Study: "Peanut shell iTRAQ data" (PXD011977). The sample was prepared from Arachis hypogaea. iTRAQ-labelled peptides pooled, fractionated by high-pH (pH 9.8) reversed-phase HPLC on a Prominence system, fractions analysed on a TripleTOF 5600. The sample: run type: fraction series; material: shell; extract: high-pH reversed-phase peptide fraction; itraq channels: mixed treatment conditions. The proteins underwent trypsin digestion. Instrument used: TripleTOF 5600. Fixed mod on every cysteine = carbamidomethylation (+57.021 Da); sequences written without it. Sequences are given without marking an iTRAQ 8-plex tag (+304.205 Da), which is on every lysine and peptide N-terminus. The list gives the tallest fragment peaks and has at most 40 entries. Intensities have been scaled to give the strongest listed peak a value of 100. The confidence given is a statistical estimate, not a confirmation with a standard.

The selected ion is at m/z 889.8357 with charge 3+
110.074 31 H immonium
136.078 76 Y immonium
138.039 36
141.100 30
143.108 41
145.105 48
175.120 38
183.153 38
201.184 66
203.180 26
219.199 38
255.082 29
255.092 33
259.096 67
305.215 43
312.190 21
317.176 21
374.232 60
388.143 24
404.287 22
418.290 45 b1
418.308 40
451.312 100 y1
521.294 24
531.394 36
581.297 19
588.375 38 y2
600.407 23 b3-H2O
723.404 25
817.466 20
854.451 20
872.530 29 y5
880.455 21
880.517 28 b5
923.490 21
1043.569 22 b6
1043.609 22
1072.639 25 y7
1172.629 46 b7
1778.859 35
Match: LISFDYEPIAAASIGQVHK
Confidence: high, 90%
Modifications: only the fixed ones; Calculated mass: 2666.4893 Da; Precursor mass error: -1.5 ppm; Backbone bonds with an ion: 8 of 18; Protein's organism: Arachis hypogaea; Precursor neutral mass: 2666.485 Da